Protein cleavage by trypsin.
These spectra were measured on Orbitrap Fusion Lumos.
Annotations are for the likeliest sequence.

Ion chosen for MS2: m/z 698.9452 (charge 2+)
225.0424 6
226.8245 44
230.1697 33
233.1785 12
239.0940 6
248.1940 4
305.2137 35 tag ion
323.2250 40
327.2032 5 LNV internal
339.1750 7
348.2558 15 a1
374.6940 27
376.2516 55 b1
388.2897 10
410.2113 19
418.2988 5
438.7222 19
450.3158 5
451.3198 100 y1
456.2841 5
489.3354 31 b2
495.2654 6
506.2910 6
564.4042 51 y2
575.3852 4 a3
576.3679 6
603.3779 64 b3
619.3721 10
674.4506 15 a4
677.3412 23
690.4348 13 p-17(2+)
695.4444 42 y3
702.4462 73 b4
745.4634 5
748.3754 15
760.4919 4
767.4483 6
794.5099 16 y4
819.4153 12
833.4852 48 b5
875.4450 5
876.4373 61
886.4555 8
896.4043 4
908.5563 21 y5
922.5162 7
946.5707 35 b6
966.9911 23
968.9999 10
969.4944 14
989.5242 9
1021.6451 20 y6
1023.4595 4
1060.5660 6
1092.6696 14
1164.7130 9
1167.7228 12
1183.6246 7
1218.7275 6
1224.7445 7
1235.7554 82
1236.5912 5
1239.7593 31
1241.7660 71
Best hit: [TMTpro]-ALNVMLK[TMTpro] (confident, 99%)
Modifications: a TMTpro tag on the N-terminus and a TMTpro tag on K7 | Elemental formula: C51[13C]14H115N11[15N]4O15S | Theoretical neutral mass: 1395.8769 Da | Precursor mass error: -0.7 ppm | Intensity explained: 47% | Cleavages seen: 6 of 6 | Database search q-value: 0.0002 | Stretches of unproven order: none